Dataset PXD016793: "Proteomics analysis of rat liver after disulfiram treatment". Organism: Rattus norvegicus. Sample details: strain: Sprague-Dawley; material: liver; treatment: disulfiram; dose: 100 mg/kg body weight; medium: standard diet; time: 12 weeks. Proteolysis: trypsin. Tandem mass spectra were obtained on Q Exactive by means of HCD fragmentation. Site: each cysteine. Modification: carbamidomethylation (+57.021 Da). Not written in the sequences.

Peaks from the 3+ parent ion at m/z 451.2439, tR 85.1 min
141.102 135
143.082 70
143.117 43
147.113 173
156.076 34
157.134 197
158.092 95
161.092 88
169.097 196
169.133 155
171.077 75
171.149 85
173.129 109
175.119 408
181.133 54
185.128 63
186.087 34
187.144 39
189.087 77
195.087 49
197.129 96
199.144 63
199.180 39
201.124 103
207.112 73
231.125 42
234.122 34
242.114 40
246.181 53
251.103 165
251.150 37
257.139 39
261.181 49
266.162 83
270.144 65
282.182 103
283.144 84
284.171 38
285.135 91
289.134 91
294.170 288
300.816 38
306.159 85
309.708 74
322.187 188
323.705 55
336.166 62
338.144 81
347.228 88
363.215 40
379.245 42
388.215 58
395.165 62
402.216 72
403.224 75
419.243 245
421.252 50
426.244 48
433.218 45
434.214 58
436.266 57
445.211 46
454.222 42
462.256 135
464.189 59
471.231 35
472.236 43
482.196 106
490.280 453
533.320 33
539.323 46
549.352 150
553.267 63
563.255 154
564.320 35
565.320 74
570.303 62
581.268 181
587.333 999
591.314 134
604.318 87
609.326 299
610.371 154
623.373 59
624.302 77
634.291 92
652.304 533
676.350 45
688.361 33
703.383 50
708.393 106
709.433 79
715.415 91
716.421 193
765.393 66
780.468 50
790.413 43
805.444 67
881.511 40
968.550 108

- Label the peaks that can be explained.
  175.119 y1+ +R, 306.159 y2+ +M, 419.243 y3+ +I, 490.280 y4+ +A, 587.333 y5+ +P, 294.170 y5++, 338.144 b3+ +AEH, 395.165 b4+ +G, 482.196 b5+ +S, 581.268 b6+ +V, 652.304 b7+ +A, 765.393 b8+ +L, 158.092 y1-NH3+, 289.134 y2-NH3+, 402.216 y3-NH3+, 570.303 y5-NH3+, 464.189 b5-H2O+, 563.255 b6-H2O+, 634.291 b7-H2O+, 282.182 int. ALP

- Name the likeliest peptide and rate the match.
  AEHGSVALPAIMR (very strong, 99%)

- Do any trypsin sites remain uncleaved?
  None present.

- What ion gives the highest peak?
  m/z 587.333 corresponds to y5+, i.e. the last 5 residues (PAIMR), charge 1+.